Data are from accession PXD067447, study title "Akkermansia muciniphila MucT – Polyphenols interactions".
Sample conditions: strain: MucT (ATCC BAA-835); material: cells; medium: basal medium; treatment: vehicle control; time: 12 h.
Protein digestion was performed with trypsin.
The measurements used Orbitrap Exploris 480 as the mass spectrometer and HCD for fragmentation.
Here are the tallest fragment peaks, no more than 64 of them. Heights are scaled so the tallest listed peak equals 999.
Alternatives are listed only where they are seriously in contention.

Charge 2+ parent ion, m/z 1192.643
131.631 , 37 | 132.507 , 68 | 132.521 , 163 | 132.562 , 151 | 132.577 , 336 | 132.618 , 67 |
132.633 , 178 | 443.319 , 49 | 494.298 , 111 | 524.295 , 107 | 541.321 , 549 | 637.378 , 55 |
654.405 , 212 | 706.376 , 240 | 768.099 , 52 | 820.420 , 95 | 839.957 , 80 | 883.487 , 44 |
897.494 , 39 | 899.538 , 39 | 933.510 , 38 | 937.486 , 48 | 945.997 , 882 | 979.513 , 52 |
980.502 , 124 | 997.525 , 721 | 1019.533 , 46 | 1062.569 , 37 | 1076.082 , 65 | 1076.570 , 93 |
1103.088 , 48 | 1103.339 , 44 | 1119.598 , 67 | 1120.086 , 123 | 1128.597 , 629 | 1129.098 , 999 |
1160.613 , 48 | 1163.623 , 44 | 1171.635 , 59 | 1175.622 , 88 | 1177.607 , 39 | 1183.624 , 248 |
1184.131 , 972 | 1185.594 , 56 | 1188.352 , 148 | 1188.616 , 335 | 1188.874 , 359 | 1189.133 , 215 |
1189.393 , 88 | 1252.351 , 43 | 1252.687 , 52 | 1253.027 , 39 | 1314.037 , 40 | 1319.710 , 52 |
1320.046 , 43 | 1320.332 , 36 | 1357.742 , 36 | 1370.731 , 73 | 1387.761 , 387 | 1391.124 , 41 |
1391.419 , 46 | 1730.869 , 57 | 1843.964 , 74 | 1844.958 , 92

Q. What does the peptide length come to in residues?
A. It contains 20 residues.

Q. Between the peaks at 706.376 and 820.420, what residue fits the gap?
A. The two peaks differ by 114.044; this matches asparagine (N), residue mass 114.043.

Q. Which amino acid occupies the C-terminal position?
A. Lysine, symbol K.

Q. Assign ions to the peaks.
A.
ion	m/z
y4	494.30
b4-NH3	524.30
b4	541.32
b5-NH3	637.38
b5	654.41
y6	706.38
y7	820.42
b14++	839.96
y8	933.51
b16-NH3++	937.49
b16++	946.00
b8-H2O	979.51
b8-NH3	980.50
b8	997.53
b17++	1019.53
b18++	1076.08
b19++	1119.60
parent-NH3++	1184.13
y12-NH3	1370.73
y12	1387.76
y15	1730.87
y16	1843.96
y16 isotope	1844.96

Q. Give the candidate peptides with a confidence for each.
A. RRLDIPMDQVNLLNPDFLSK
Conf.: near certain
Other possibilities: none

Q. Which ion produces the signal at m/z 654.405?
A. The signal at m/z 654.405 corresponds to b5, namely the first 5 residues (RRLDI), charge 1+.

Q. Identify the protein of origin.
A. Small ribosomal subunit protein bS18 (Amuc_0094, B2ULP5), residues 24 to 43.

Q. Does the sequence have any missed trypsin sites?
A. It contains 2, located after R1 and R2.

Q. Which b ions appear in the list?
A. b4, b5, b8, b14, b16, b17, b18 and b19.